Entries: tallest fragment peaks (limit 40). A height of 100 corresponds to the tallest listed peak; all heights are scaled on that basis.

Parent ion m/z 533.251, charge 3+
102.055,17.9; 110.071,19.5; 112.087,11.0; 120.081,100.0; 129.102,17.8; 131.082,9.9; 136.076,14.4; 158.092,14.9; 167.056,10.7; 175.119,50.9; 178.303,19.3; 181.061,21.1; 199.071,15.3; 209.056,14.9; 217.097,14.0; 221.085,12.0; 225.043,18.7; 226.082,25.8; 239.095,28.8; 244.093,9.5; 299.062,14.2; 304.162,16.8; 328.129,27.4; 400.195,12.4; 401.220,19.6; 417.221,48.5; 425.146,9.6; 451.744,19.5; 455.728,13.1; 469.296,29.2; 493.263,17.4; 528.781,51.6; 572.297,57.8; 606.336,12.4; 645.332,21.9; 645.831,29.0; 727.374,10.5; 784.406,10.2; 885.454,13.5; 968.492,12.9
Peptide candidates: {"ENFSAM[+15.9949]TRLDQNR": 0.99}
Modifications: oxidation on M6 | Elemental formula: C64H104N22O24S | Backbone bonds with an ion: 6 of 12 | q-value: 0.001 | Protein match: Malate dehydrogenase (O3P69_013232, A0AAW0TZ56) | Location: 150-162 | Protein's organism: Scylla paramamosain | Neutral mass: 1596.731 Da | Stretches of unproven order: E1-N2, F3-M6, L9-D10, Q11-N12
Peak labels: y1 +R at 175.119 | y3 +QN at 417.221 | y5 +LD at 645.332 | y6(2+) +R at 401.220 | y7(2+) +T at 451.744 | b2 +EN at 244.093 | y1-17 at 158.092 | y3-17 at 400.195 | y6-17 at 784.406 | y7-17 at 885.454 | b2-18 at 226.082 | a1 at 102.055 | imm R-17 at 112.087 | imm F at 120.081

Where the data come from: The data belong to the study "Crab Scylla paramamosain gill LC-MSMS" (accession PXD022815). The sample was prepared from Scylla paramamosain. The enzyme used for digestion was trypsin. Instrument: Orbitrap Fusion Lumos; fragmentation: HCD.